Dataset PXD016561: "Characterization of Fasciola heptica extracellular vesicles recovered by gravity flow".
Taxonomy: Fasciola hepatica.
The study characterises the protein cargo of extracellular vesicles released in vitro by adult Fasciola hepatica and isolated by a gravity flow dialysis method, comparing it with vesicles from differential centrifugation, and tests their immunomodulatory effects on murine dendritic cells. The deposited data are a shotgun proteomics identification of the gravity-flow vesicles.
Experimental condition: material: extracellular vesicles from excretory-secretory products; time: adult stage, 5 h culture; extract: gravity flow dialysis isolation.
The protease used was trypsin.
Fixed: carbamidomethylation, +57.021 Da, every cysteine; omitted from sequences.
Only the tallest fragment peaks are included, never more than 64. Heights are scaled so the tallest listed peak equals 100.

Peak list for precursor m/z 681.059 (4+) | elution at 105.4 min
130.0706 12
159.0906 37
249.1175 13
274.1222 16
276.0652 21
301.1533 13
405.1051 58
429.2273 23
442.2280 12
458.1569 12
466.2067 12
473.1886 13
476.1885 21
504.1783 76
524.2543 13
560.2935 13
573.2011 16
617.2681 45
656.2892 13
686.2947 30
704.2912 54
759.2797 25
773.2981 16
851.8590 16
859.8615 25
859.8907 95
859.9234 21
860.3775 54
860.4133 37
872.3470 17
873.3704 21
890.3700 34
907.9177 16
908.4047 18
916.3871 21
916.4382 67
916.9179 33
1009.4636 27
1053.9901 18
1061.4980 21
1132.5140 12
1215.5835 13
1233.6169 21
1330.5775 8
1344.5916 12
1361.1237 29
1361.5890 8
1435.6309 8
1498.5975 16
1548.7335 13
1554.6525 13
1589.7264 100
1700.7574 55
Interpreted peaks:
159.0906 → imm(W)
274.1222 → internal SW
276.0652 → b(2)+
301.1533 → internal QTA
405.1051 → b(3)+
504.1783 → b(4)+
560.2935 → y(4)+
617.2681 → b(5)+
686.2947 → b(6)-H2O+
704.2912 → b(6)+
859.8907 → y(14)++
872.3470 → b(7)-H2O+
890.3700 → b(7)+
907.9177 → y(15)-NH3++
916.4382 → y(15)++
1009.4636 → y(16)++
1061.4980 → y(8)+
1132.5140 → b(9)+
1215.5835 → y(10)-H2O+
1344.5916 → y(11)-NH3+
1361.1237 → p++
1589.7264 → y(13)+
1700.7574 → y(14)-H2O+
Candidate: CDEVISWLENNQTAEKDEFEHK (90%)
PTMs: only the fixed ones
Backbone bonds with an ion: 10 of 21
Observed mass: 2720.207 Da
Stretches of unproven order: C1-D2, N10-A14, E15-E18, F19-K22